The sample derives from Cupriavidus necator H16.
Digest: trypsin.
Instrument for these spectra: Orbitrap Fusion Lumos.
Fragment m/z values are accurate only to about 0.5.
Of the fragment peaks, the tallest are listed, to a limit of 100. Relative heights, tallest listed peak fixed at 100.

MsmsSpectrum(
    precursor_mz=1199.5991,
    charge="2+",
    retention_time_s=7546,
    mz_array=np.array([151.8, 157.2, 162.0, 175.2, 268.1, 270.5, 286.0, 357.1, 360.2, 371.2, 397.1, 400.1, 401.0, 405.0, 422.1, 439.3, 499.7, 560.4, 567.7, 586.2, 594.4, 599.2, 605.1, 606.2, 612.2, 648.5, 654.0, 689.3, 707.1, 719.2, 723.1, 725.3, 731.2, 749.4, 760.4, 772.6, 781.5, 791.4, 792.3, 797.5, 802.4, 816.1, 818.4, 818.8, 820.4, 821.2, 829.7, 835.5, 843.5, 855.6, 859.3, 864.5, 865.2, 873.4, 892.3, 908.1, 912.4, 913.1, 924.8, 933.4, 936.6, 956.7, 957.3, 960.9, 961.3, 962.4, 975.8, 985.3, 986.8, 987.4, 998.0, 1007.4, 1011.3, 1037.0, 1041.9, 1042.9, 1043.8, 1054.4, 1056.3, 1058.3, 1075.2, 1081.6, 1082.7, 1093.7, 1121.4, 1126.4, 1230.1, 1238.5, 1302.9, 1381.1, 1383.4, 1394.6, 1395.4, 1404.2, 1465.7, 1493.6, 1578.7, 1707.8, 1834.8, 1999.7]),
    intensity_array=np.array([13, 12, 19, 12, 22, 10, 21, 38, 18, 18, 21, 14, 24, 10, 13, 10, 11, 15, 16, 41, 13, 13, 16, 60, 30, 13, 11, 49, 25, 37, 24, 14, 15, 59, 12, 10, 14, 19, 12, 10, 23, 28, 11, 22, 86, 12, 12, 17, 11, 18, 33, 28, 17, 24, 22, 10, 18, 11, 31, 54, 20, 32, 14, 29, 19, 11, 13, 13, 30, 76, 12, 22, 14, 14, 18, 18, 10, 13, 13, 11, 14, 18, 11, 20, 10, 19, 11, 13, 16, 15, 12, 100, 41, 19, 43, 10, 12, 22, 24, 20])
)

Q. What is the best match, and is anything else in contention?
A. ITAIEYEIAPGSVAAYYPEANR
Assignment confidence: confident

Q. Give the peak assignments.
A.
175.2 y1
360.2 y3
586.2 y5
749.4 y6
912.4 y7
1054.4 y9
1394.6 y13
1465.7 y14
1578.7 y15
1707.8 y16
286.0 b3
820.4 b7
933.4 b8
157.2 y1-H2O
268.1 b3-H2O
802.4 b7-H2O
371.2 a4
1395.4 y13 M+1

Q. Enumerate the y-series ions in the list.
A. y1, y3, y5, y6, y7, y9, y13, y14, y15 and y16.